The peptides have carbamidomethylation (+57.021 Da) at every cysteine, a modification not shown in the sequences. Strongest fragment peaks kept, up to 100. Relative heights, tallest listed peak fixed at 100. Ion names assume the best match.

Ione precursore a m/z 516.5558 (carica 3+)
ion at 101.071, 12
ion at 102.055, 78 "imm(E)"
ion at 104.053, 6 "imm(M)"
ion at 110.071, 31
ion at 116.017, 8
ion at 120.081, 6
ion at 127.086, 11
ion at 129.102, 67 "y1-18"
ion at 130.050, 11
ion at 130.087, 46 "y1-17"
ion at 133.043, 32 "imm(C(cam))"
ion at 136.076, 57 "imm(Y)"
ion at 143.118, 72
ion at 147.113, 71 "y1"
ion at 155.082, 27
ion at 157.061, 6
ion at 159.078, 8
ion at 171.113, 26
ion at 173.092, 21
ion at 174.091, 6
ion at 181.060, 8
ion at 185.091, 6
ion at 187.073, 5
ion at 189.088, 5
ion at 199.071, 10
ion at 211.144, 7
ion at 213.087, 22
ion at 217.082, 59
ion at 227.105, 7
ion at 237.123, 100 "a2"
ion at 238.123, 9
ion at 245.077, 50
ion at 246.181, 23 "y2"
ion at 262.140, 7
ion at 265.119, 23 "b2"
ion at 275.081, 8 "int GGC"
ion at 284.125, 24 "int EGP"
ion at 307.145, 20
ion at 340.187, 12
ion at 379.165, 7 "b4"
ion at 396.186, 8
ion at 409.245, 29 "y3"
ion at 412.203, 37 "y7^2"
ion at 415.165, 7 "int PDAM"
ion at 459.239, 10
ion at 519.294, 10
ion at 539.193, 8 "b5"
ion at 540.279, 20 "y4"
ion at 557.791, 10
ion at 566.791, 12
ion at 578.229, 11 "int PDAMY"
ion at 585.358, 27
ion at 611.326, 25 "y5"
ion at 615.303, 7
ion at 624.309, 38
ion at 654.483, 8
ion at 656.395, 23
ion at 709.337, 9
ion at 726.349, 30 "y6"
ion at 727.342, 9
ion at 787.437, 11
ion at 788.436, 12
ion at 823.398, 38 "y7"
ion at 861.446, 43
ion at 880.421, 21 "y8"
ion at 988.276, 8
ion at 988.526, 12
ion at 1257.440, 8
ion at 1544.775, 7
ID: TYGGCEGPDAMYVK
ID confidence: very strong, 99%
Lower-ranked matches: none
Chemical formula: C66H98N16O23S2 | Calculated monoisotopic mass: 1546.6432 Da | Mass error: +1.5 ppm | Explained intensity: 51% | Species: Homo sapiens

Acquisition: The sample was obtained from Homo sapiens. Sample conditions: method: Q Exactive, LC-MS/MS. Peptides were produced with trypsin as the protease. The fragmentation method was HCD.